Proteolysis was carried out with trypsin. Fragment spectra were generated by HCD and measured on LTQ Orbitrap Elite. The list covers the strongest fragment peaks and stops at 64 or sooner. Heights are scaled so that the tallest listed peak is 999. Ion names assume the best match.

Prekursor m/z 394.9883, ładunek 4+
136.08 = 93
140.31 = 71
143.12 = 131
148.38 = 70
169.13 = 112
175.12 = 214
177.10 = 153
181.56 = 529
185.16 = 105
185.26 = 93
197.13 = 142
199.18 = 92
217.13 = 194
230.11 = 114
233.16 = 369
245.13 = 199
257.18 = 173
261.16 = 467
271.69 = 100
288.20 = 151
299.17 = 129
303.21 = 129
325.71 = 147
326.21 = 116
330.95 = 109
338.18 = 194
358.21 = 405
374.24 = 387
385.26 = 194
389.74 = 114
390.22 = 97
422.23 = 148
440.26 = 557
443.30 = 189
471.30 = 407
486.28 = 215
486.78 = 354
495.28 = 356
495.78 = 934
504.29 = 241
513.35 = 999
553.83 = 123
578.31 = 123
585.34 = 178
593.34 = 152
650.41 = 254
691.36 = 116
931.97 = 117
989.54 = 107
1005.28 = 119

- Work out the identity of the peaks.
  y2 303.21; y4 513.35; y4^2 257.18; y5 650.41; y5^2 325.71; y6^2 389.74; y7^2 440.26; y8^2 504.29; y9^2 553.83; b2 261.16; b3 374.24; b4 471.30; y8-H2O^2 495.28; y8-NH3^2 495.78; y10-H2O^2 593.34; a2 233.16; a4 443.30; internal-PV-CO 169.13; internal-PV 197.13; internal-QT 230.11

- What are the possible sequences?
  FLIPVQTQHPIRK
Chance of being right: 99%

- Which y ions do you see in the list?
  y2, y4, y5, y6, y7, y8 and y9.

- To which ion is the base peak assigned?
  The annotation at m/z 513.35 is y4, which stands for the last 4 residues (PIRK), charge 1+.